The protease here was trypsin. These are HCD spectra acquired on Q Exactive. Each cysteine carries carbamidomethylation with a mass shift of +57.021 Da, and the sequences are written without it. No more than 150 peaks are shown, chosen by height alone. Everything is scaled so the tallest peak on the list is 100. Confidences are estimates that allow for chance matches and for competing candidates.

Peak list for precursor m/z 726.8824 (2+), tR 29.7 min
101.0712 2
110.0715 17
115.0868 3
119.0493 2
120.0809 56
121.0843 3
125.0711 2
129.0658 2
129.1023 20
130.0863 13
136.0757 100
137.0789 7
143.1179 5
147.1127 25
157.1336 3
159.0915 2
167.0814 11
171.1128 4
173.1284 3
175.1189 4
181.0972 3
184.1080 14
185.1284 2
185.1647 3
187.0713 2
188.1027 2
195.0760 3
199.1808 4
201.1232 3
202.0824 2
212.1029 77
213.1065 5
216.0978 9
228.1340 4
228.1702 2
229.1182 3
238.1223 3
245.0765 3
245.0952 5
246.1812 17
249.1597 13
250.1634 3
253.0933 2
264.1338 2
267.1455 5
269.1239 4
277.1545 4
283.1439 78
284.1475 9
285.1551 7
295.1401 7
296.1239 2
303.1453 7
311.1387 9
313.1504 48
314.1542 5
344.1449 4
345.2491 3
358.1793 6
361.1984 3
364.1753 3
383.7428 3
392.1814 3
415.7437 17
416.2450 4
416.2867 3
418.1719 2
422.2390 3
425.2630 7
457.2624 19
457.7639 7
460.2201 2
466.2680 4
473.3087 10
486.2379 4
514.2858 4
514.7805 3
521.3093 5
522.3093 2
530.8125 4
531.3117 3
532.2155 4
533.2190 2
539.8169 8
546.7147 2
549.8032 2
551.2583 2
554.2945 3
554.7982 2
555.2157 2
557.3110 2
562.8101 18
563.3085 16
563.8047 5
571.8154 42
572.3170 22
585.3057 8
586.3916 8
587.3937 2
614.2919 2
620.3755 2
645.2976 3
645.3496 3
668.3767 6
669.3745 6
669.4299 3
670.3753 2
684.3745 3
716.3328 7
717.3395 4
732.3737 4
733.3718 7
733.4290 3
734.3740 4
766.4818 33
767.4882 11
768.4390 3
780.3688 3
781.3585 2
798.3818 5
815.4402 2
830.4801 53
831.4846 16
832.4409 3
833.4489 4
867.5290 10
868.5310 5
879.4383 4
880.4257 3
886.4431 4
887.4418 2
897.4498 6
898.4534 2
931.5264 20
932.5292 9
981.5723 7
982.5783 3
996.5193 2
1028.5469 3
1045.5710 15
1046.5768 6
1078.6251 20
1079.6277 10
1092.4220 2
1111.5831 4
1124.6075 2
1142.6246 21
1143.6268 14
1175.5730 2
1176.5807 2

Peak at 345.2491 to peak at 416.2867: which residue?
Delta = 71.0376; match: alanine (A) (residue mass 71.0371).

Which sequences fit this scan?
YFPNTPM[Oxidation]LGAVVK (prob. 0.99)

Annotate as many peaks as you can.
101.0712 int GA-CO, 120.0809 immonium F, 121.0843 immonium F isotope, 129.0658 int GA, 129.1023 y1-H2O, 130.0863 y1-NH3, 136.0757 immonium Y, 137.0789 immonium Y isotope, 143.1179 int LG-CO, 147.1127 y1, 171.1128 int LG, 184.1080 int PN-CO, 188.1027 int NT-CO, 212.1029 int PN, 213.1065 int PN isotope, 216.0978 int NT, 228.1340 int GAV, 228.1702 y2-H2O, 245.0952 int PM[Oxidation], 246.1812 y2, 283.1439 a2, 284.1475 a2 isotope, 295.1401 int PNT-H2O, 311.1387 b2, 313.1504 int PNT, 314.1542 int PNT isotope, 345.2491 y3, 358.1793 int PM[Oxidation]L, 383.7428 y8-CH4SO^2+, 415.7437 y8^2+, 416.2450 y8^2+ isotope, 416.2867 y4, 457.2624 y9-H2O^2+, 457.7639 y9-H2O^2+ isotope, 460.2201 int FPNT, 466.2680 y9^2+, 473.3087 y5, 486.2379 int PM[Oxidation]LGA, 514.2858 y10-H2O^2+, 514.7805 y10-NH3^2+, 539.8169 y11-CH4SO^2+, 562.8101 y11-H2O^2+, 563.3085 y11-H2O^2+ isotope, 563.8047 y11-H2O^2+ 2nd isotope, 571.8154 y11^2+, 572.3170 y11^2+ isotope, 585.3057 int PM[Oxidation]LGAV, 586.3916 y6, 587.3937 y6 isotope, 645.3496 y12^2+, 669.4299 y7-CH4SO, 733.4290 y7, 766.4818 y8-CH4SO, 767.4882 y8-CH4SO isotope, 830.4801 y8, 831.4846 y8 isotope, 867.5290 y9-CH4SO, 868.5310 y9-CH4SO isotope, 931.5264 y9, 932.5292 y9 isotope, 981.5723 y10-CH4SO, 982.5783 y10-CH4SO isotope, 1028.5469 y10-NH3, 1045.5710 y10, 1046.5768 y10 isotope, 1078.6251 y11-CH4SO, 1079.6277 y11-CH4SO isotope, 1124.6075 y11-H2O, 1142.6246 y11, 1143.6268 y11 isotope

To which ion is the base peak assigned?
m/z 136.0757, ion immonium Y, the immonium ion of tyrosine.

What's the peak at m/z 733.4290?
The peak at m/z 733.4290 belongs to y7, i.e. the last 7 residues (MLGAVVK), charge 1+.